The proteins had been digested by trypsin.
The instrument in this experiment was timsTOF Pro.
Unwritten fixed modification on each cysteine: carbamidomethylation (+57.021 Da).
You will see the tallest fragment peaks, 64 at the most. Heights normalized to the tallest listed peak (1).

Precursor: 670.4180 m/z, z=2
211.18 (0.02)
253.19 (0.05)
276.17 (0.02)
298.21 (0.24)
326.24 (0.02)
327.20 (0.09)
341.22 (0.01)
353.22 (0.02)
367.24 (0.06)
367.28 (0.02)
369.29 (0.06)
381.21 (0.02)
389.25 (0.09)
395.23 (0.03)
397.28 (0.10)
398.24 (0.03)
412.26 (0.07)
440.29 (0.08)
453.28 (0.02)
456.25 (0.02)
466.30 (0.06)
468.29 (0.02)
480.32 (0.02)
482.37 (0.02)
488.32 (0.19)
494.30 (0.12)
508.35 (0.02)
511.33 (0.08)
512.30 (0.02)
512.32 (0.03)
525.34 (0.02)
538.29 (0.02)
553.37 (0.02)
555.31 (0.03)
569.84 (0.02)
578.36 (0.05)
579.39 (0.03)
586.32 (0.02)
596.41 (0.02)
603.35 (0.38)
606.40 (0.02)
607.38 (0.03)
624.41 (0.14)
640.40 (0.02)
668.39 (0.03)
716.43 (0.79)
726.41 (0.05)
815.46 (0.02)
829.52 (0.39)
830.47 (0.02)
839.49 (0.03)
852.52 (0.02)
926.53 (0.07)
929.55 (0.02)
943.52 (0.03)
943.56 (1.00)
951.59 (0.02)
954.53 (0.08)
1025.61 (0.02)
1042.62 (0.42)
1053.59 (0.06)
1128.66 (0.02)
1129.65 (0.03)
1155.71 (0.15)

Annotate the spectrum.
276.17 → y(2) +TR
389.25 → y(3) +I
488.32 → y(4) +V
603.35 → y(5) +D
716.43 → y(6) +L
829.52 → y(7) +I
943.56 → y(8) +N
1042.62 → y(9) +V
1155.71 → y(10) +L
578.36 → y(10)++
298.21 → b(3) +ALL
397.28 → b(4) +V
511.33 → b(5) +N
624.41 → b(6) +I
852.52 → b(8) +LD
951.59 → b(9) +V
586.32 → y(5)-NH3
926.53 → y(8)-NH3
1025.61 → y(9)-NH3
569.84 → y(10)-NH3++
494.30 → b(5)-NH3
606.40 → b(6)-H2O
607.38 → b(6)-NH3
369.29 → a(4)
596.41 → a(6)
326.24 → int LLV
327.20 → int LVN
440.29 → int LLVN
456.25 → int NILD

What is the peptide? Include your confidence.
#1 ALLVNILDVITR (confidence 99%)

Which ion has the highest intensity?
The signal at m/z 943.56 is annotated y(8): the last 8 residues (NILDVITR), charge 1+.